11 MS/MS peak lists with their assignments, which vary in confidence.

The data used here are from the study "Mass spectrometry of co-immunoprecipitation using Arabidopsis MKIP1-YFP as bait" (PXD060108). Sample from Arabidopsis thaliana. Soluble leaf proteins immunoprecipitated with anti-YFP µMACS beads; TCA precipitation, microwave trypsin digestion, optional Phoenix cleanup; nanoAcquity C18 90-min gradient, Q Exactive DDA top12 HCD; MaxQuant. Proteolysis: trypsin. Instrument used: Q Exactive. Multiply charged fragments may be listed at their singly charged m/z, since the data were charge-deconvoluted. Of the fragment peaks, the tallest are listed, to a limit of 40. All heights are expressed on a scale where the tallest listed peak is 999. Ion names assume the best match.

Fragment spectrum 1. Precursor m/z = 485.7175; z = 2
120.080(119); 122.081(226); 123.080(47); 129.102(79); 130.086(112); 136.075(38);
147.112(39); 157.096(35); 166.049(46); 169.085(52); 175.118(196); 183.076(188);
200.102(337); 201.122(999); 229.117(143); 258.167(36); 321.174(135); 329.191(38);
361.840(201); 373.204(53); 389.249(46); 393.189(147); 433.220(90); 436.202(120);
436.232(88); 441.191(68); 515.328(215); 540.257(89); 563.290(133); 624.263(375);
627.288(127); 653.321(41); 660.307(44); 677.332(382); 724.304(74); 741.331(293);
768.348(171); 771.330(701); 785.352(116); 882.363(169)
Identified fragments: 147.112: y1 +K; 321.174: y3 +SS; 436.202: y4 +D; 624.263: y6 +GM; 771.330: y7 +F; 200.102: b2 +AQ; 129.102: y1-H2O; 130.086: y1-NH3; 882.363: y8-NH3; 441.191: y8-H2O++; 183.076: b2-NH3; 120.080: Imm-F
Suggested sequence: AQFGMDSSK (99%)
Formula: C40H63N11O15S
Error: -2.2 ppm
Intensity explained: 37%
Bond coverage: 5 of 8
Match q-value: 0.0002

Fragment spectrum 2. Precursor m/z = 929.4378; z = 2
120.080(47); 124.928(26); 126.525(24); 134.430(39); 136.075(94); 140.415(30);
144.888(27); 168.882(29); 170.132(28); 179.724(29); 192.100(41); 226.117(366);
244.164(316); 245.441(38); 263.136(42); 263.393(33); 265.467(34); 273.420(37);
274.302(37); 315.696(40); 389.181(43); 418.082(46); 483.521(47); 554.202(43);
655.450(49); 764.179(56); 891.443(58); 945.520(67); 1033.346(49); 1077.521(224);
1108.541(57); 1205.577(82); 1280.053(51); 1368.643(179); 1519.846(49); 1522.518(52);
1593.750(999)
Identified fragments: 244.164: y2 +PK; 891.443: y7; 1077.521: y8 +W; 1205.577: y9 +Q; 1368.643: y10 +Y; 1593.750: y12 +PQ; 226.117: int PQ; 389.181: int PQY; 120.080: Imm-F; 136.075: Imm-Y
Suggested sequence: YTPQYQWLEEEFPK (90%)
Formula: C89H120N18O26
Error: -0.6 ppm
Intensity explained: 69%
Bond coverage: 6 of 13
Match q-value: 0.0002

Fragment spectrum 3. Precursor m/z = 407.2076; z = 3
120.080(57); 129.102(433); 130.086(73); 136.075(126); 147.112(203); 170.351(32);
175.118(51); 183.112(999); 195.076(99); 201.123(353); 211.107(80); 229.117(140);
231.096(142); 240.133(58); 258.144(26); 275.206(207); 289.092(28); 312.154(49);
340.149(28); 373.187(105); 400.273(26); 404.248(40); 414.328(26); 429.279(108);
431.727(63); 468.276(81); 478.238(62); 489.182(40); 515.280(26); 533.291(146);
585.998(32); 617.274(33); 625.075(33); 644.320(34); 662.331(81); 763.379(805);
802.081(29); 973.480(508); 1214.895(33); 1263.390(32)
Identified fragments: 147.112: y1 +K; 275.206: y2 +K; 404.248: y3 +E; 533.291: y4 +E; 662.331: y5 +E; 763.379: y6 +T; 431.727: y7++ +V; 229.117: b2 +EV; 129.102: y1-H2O; 130.086: y1-NH3; 515.280: y4-H2O; 258.144: y4-H2O++; 644.320: y5-H2O; 373.187: y6-H2O++; 973.480: y8-H2O; 211.107: b2-H2O; 340.149: b3-H2O; 201.123: a2; 231.096: int TE; 489.182: int TEEE
Suggested sequence: EVEVTEEEKK (99%)
Formula: C51H86N12O22
Error: +2.5 ppm
Intensity explained: 64%
Bond coverage: 8 of 9
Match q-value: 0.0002

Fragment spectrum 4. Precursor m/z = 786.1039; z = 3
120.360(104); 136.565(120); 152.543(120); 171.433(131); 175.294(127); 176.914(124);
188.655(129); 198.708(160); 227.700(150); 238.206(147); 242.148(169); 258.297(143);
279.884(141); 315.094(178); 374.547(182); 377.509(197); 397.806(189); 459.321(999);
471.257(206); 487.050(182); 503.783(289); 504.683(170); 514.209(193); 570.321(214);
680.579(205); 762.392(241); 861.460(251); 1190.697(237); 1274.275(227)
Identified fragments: 762.392: y7; 861.460: y8 +V; 242.148: b2 +LQ; 570.321: b6
Suggested sequence: LQSVAAPLLSSLDSLVEAQTVSK (60%)

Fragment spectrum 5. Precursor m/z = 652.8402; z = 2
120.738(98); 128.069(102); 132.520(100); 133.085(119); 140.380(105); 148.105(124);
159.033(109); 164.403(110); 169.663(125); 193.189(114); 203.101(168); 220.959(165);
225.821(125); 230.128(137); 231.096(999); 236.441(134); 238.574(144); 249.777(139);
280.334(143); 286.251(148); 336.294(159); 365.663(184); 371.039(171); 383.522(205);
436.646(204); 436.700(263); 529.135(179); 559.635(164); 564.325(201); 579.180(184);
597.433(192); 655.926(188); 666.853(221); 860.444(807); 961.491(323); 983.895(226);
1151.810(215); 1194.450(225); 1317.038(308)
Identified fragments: 860.444: y7; 961.491: y8 +T; 231.096: b2 +TE; 203.101: a2
Suggested sequence: TEITPSTWEIK (90%)
Formula: C59H93N13O20
Error: -0.1 ppm
Intensity explained: 29%
Bond coverage: 3 of 10
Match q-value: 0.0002

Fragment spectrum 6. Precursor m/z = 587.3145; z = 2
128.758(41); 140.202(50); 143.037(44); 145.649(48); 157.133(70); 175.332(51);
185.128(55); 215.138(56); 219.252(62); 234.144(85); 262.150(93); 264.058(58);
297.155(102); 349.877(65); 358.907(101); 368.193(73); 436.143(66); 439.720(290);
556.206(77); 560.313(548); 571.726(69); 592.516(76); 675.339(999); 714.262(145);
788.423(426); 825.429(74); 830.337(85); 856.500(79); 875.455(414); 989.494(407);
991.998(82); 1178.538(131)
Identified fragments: 262.150: y2 +SR; 560.313: y5 +GQI; 675.339: y6 +D; 788.423: y7 +I; 875.455: y8 +S; 989.494: y9 +N; 185.128: b2 +AL; 368.193: b4-H2O; 157.133: a2
Suggested sequence: ALNSIDGQISR (99%)
Formula: C48H84N16O18
Error: -0.4 ppm
Intensity explained: 61%
Bond coverage: 6 of 10
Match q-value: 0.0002

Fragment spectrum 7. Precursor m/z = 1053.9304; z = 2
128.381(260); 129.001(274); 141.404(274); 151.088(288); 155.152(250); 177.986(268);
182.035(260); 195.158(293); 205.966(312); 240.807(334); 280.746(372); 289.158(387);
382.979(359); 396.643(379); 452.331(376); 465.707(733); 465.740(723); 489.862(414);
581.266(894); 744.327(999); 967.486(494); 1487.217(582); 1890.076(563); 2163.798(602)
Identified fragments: 289.158: y2 +NR; 581.266: y4 +YE; 744.327: y5 +Y
Suggested sequence: AVAADDEEM[Oxidation]DATQYYENR (60%)

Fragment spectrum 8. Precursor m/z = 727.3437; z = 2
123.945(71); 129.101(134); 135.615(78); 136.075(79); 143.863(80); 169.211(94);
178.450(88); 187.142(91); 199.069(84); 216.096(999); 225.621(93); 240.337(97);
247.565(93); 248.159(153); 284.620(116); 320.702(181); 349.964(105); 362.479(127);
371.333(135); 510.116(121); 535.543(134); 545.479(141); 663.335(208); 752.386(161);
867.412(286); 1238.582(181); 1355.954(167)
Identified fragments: 248.159: y2 +TK; 752.386: y6; 867.412: y7 +D; 1238.582: y10 +EEL; 216.096: b2 +SQ; 129.101: y1-H2O; 199.069: b2-NH3; 136.075: Imm-Y
Suggested sequence: SQEELDNINYTK (90%)
Formula: C61H96N16O25
Error: -0.3 ppm
Intensity explained: 48%
Bond coverage: 4 of 11
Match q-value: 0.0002

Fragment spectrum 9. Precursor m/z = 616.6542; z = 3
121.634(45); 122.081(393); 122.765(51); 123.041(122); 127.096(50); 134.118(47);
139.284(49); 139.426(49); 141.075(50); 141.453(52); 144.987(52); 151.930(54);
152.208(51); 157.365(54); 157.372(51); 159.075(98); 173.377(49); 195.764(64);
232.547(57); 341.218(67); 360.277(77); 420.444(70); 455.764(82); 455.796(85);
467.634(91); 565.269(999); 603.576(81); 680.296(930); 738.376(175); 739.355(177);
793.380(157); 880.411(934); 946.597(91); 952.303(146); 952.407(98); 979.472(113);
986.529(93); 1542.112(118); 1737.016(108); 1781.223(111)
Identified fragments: 565.269: y5; 680.296: y6 +D; 793.380: y7 +L; 880.411: y8 +S; 979.472: y9 +V; 738.376: b7-H2O; 739.355: b7-NH3; 159.075: a2
Suggested sequence: DATLNQLLVSLDGFEGR (90%)
Formula: C80H130N22O28
Error: -0.9 ppm
Intensity explained: 57%
Bond coverage: 5 of 16
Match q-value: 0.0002

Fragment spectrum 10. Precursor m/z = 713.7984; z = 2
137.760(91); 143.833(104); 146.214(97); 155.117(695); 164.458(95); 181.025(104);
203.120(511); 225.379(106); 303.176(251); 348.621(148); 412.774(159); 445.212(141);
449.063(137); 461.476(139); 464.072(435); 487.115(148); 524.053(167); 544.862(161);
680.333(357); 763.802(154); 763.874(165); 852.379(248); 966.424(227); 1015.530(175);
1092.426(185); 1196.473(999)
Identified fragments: 303.176: y2 +QR; 680.333: y5 +TFE; 852.379: y7 +GD; 966.424: y8 +N; 1196.473: y10 +DD; 203.120: a2
Suggested sequence: VMDDNGDTFEQR (90%)
Formula: C57H87N17O24S
Error: -0.6 ppm
Intensity explained: 42%
Bond coverage: 5 of 11
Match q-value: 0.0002

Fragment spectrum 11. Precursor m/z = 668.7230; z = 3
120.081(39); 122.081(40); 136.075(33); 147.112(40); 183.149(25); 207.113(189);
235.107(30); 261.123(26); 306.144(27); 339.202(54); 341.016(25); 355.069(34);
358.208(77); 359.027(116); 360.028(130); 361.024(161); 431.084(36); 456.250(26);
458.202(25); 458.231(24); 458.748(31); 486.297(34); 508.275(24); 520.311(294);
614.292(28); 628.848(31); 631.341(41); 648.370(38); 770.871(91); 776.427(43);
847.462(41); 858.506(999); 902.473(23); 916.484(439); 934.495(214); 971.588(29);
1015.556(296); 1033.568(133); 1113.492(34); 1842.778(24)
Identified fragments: 147.112: y1 +K; 520.311: y4 +PYL; 648.370: y5 +Q; 858.506: y7 +PL; 971.588: y8 +L; 486.297: y8++; 776.427: b7; 847.462: b8 +A; 934.495: b9 +S; 1033.568: b10 +V; 631.341: y5-NH3; 916.484: b9-H2O; 458.748: b9-H2O++; 1015.556: b10-H2O; 508.275: b10-H2O++; 261.123: int PY; 339.202: int PLQ; 136.075: Imm-Y
Suggested sequence: LSIHPEVASVLPLQPYLK (90%)
Formula: C95H154N22O25
Error: +0.8 ppm
Intensity explained: 69%
Bond coverage: 8 of 17
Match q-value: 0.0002